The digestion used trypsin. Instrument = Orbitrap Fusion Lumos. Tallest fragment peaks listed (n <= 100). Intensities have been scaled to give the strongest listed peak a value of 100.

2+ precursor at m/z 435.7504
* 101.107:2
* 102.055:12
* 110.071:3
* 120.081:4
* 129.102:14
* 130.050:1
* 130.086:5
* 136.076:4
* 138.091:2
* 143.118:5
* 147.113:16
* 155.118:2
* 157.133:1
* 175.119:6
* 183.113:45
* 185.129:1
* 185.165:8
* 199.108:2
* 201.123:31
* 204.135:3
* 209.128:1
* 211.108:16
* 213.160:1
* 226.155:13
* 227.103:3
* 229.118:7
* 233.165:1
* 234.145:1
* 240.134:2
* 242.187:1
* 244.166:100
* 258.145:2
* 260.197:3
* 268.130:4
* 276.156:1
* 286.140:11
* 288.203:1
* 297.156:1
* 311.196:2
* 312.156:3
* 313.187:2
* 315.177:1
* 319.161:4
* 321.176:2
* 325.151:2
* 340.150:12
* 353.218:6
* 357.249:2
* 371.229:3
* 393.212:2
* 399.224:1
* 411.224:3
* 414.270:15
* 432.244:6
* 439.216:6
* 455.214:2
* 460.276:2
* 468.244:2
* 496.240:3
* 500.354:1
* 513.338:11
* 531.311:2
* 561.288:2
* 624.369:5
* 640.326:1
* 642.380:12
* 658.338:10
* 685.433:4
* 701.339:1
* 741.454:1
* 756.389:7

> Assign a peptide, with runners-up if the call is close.
  EVEVGIPK, 0.99

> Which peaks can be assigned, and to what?
101.107 imm. K
102.055 a1
129.102 y1-H2O
130.086 y1-NH3
147.113 y1
201.123 a2
211.108 b2-H2O
226.155 y2-H2O
229.118 b2
244.166 y2
268.130 internal EVG-H2O
286.140 internal EVG
340.150 b3-H2O
357.249 y3
371.229 y7^2+
399.224 internal EVGI
414.270 y4
439.216 b4-H2O
496.240 b5-H2O
513.338 y5
624.369 y6-H2O
642.380 y6
741.454 y7

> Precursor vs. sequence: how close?
Calculated m/z: 435.7502; error: +0.5 ppm.

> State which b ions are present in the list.
b2.